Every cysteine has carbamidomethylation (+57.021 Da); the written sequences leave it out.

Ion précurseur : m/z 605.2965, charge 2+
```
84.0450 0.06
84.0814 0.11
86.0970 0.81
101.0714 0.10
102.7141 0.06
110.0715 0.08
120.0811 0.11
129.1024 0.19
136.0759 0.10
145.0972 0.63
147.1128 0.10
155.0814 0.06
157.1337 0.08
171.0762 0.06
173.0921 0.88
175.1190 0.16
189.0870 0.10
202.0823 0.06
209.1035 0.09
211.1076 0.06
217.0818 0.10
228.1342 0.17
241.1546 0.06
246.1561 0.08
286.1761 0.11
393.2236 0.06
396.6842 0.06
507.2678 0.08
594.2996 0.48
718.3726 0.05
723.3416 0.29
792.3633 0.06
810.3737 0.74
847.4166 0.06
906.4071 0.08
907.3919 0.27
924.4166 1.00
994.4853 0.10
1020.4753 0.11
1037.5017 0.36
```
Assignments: [(175.12, "y1 +R"), (246.16, "y2 +A"), (393.22, "y3 +F"), (507.27, "y4 +N"), (594.30, "y5 +S"), (723.34, "y6 +E"), (810.37, "y7 +S"), (924.42, "y8 +N"), (1037.50, "y9 +L"), (173.09, "b2 +TA"), (286.18, "b3 +L"), (792.36, "y7-H2O"), (396.68, "y7-H2O++"), (906.41, "y8-H2O"), (907.39, "y8-NH3"), (1020.48, "y9-NH3"), (155.08, "b2-H2O"), (145.10, "a2"), (189.09, "int(SE-CO)"), (202.08, "int(NS)"), (217.08, "int(SE)"), (228.13, "int(LN)"), (84.05, "imm(E-H2O)"), (86.10, "imm(L/I)"), (120.08, "imm(F)")]
Candidates:
* TALNSESNFAR | 0.99
Molecular formula: C50H80N16O19 | Mass error: -0.1 ppm | Matched intensity: 84% | Cleavages seen: 9 of 10 | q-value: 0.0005 | Protein match: Citrate synthase, mitochondrial (CS, O75390) | Species: Homo sapiens | Observed mass: 1208.578 Da | Order not fixed by the main ion series: T1-A2

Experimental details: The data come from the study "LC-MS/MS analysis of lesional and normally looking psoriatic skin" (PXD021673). The sample was taken from Homo sapiens. Experimental condition: material: healthy skin; clinical group: healthy volunteer. Protein digestion was performed with trypsin. The measurements used Q Exactive as the mass spectrometer and HCD for fragmentation.